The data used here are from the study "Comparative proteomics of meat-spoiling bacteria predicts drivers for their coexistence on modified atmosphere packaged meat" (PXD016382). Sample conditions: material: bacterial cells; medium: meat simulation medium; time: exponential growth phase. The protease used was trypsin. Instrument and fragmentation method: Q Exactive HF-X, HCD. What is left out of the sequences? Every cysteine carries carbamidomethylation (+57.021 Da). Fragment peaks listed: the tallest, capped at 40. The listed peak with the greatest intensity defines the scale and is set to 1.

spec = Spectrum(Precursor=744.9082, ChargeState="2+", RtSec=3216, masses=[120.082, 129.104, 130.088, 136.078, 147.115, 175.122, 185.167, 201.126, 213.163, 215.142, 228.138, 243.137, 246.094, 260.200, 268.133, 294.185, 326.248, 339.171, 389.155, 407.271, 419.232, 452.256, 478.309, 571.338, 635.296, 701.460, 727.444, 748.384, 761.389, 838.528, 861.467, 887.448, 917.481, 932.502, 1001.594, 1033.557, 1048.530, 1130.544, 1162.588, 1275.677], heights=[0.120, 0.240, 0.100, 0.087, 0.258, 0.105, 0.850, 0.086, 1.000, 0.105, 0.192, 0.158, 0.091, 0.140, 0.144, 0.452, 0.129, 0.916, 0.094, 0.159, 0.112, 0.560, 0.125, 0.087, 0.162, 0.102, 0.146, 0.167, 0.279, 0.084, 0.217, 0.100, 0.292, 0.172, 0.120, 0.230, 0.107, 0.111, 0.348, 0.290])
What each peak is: 147.12 = y1 +K | 419.23 = y4 +SNA | 761.39 = y8 | 917.48 = y10 +GV | 1048.53 = y11 +M | 213.16 = b2 +IV | 326.25 = b3 +I | 571.34 = b5 +NM | 129.10 = y1-H2O | 130.09 = y1-NH3 | 201.13 = y2-NH3 | 185.17 = a2
Candidate: IVINMGVGDAVSNAK at M+1
Assignment confidence: 90%
Chemical formula: C63H110N18O21S | Monoisotopic mass: 1486.7814 Da | Matched intensity: 38% | Order taken from the database: I1-V2, G6-V7, G8-V11, S12-A14